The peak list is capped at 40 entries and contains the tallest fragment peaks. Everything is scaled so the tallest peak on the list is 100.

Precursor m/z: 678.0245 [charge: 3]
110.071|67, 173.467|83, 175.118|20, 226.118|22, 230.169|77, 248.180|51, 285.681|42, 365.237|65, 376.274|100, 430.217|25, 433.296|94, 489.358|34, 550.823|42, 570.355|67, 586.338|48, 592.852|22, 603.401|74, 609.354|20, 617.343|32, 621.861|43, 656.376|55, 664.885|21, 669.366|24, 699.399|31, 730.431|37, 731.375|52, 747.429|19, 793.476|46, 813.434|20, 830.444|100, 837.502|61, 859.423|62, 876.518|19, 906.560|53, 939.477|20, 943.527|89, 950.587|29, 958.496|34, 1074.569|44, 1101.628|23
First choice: [TMT6plex]-VEDGTVLMVC[Carbamidomethyl]EHGK[TMT6plex], near certain, 99%
Modified residues: a TMT 6/10/11-plex tag on the N-terminus, carbamidomethylation on C10 and a TMT 6/10/11-plex tag on K14; Chemical formula: C81[13C]8H148N20[15N]2O27S2; Protein match: Thioesterase domain-containing protein (CTHT_0030310, G0S3R1); Location: 155-168; Species: Chaetomium thermophilum; Observed mass: 2031.052 Da
Peak labels:
110.071|67 = imm H, 173.467|83 = n/a, 175.118|20 = n/a, 226.118|22 = n/a, 230.169|77 = whole tag, 248.180|51 = n/a, 285.681|42 = y3^2, 365.237|65 = n/a, 376.274|100 = y1, 430.217|25 = y5^2, 433.296|94 = y2, 489.358|34 = n/a, 550.823|42 = n/a, 570.355|67 = y3, 586.338|48 = n/a, 592.852|22 = n/a, 603.401|74 = n/a, 609.354|20 = n/a, 617.343|32 = n/a, 621.861|43 = n/a, 656.376|55 = n/a, 664.885|21 = n/a, 669.366|24 = n/a, 699.399|31 = y4, 730.431|37 = n/a, 731.375|52 = b5, 747.429|19 = n/a, 793.476|46 = n/a, 813.434|20 = n/a, 830.444|100 = b6, 837.502|61 = n/a, 859.423|62 = y5, 876.518|19 = n/a, 906.560|53 = n/a, 939.477|20 = n/a, 943.527|89 = b7, 950.587|29 = n/a, 958.496|34 = y6, 1074.569|44 = b8, 1101.628|23 = n/a

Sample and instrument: The biological material was derived from Thermochaetoides thermophila. Experimental condition: strain: CGMCC 3.17990; material: mycelium; medium: CCM medium; time: 3 days growth; temperature: 30, 50 and 55 °C mixed in one TMT set; fraction: 11. Cleaved with trypsin. The peptide ions were fragmented by HCD; the mass spectrometer was Q Exactive Plus.